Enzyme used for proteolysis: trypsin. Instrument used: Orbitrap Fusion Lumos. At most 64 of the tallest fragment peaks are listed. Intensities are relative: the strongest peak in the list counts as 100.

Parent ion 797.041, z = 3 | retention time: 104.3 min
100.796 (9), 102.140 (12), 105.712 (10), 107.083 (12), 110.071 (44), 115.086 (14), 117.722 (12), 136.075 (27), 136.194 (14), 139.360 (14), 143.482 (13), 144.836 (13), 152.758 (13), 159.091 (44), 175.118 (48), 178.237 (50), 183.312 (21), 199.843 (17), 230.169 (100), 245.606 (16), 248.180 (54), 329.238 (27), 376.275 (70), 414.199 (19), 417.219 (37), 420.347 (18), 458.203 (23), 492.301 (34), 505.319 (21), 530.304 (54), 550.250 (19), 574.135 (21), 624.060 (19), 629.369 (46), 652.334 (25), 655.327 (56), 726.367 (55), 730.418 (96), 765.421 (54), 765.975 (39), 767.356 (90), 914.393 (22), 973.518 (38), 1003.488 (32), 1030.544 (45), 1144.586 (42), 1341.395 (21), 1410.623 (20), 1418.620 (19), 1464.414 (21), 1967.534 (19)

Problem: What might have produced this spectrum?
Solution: [TMT6plex]-VYC[Carbamidomethyl]DM[Oxidation]TTENGGWTVIQNR - very strong

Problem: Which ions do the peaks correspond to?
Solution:
175.118	y1
417.219	y3
530.304	y4
629.369	y5
730.418	y6
973.518	y8
1030.544	y9
1144.586	y10
329.238	b1
492.301	b2
652.334	b3
767.356	b4
914.393	b5
136.075	imm. Y
159.091	imm. W
230.169	cleaved tag

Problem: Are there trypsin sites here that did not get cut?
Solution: No missed sites.